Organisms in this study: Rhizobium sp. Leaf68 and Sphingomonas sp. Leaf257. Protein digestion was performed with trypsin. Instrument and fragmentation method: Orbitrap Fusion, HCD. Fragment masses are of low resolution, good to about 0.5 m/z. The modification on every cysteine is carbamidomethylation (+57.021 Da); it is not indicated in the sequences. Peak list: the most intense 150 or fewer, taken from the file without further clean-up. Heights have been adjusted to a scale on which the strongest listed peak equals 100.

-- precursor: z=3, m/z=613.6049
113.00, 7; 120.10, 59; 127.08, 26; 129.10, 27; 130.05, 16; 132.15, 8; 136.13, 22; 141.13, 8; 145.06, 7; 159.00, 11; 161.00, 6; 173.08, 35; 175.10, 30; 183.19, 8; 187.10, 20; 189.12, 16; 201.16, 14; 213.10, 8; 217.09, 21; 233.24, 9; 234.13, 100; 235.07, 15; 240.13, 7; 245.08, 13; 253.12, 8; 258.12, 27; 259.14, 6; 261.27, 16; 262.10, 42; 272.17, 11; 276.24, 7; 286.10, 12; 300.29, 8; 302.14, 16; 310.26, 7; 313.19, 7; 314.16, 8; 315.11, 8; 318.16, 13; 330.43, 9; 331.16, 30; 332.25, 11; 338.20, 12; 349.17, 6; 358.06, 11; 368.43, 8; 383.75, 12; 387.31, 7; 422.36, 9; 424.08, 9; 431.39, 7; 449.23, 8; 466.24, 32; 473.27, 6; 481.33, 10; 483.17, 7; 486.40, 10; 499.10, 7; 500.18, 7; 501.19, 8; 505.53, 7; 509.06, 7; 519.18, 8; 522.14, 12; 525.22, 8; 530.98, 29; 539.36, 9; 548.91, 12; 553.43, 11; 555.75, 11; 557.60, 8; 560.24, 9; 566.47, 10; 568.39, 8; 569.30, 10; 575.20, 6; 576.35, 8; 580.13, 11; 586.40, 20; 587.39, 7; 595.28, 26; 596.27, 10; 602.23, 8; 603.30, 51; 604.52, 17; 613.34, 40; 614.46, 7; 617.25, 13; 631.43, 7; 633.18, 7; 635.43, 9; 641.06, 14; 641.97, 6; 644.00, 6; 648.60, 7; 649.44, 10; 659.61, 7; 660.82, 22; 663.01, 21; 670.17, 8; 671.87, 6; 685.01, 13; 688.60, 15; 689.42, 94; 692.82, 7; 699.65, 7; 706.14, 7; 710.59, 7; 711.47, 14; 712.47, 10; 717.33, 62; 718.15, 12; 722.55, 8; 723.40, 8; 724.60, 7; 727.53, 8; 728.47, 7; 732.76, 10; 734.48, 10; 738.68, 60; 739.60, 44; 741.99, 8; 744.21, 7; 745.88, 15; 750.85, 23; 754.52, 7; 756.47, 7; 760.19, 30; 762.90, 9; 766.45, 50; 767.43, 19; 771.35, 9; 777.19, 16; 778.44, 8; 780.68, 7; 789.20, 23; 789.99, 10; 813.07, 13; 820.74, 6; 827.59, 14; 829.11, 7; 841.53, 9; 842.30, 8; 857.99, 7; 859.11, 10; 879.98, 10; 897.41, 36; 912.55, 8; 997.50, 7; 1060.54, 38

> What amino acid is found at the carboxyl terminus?
Arginine (R)

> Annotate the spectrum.
120.10 → immonium F
136.13 → immonium Y
175.10 → y1
234.13 → a2
245.08 → b2-NH3
262.10 → b2
331.16 → b3-H2O
338.20 → y2
349.17 → b3
466.24 → y3
519.18 → b5
530.98 → y7^2+
595.28 → y8^2+
603.30 → y4
660.82 → y9^2+
689.42 → y10^2+
745.88 → y11^2+
766.45 → y5
767.43 → y5 iso1
897.41 → y6
1060.54 → y7

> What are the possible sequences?
* NFSIGMEYMYHQYR 99%